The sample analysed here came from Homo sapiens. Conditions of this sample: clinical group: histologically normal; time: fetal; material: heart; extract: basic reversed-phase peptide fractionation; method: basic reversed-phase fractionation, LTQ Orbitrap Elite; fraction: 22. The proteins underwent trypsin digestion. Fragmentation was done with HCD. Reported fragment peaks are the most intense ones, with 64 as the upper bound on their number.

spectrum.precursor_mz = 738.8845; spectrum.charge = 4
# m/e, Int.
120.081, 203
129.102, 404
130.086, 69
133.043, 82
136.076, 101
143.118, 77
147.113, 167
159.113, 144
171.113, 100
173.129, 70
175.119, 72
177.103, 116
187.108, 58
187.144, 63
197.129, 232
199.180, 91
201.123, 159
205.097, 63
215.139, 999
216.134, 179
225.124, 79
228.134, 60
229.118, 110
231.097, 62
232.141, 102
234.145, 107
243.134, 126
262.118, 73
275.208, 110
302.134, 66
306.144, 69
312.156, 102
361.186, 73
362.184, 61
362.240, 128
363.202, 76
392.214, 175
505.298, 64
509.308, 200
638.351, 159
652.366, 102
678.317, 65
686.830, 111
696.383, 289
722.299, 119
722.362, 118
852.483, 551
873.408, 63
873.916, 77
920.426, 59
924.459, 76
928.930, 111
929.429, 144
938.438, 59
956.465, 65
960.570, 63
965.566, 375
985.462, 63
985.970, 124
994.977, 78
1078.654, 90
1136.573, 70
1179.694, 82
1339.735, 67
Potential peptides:
#1 EISVDEKHDFKDGIC[Carbamidomethyl]TLLITEFSKK - 90%
Mods: carbamidomethylation on C15
Mass error: +4.7 ppm
Backbone bonds with an ion: 11 of 24
Taxon: Homo sapiens
Neutral mass: 2951.509 Da
Residues the ladder does not order: E1-I2, S3-I14, I19-T20
Ion assignments:
a2: 215.139
y7: 852.483
y1-H2O: 129.102
y8: 965.566
imm. F: 120.081
y4: 509.308
internal SK: 216.134
y1: 147.113
internal IS: 201.123
y5: 638.351
internal SV-CO: 159.113
b16-NH3^2: 929.429
y3: 362.240
b2: 243.134
b17-NH3^2: 985.970
b16-H2O^2: 928.930
y2: 275.208
b3-H2O: 312.156
internal GI: 171.113
y9: 1078.654
imm. C(cam): 133.043
y10: 1179.694
b2-H2O: 225.124
internal GI-CO: 143.118
internal FSK: 363.202
internal IS-CO: 173.129
y1-NH3: 130.086
y11: 1339.735
internal SVD: 302.134
b17-H2O^2: 985.462
internal TE: 231.097
internal SV: 187.108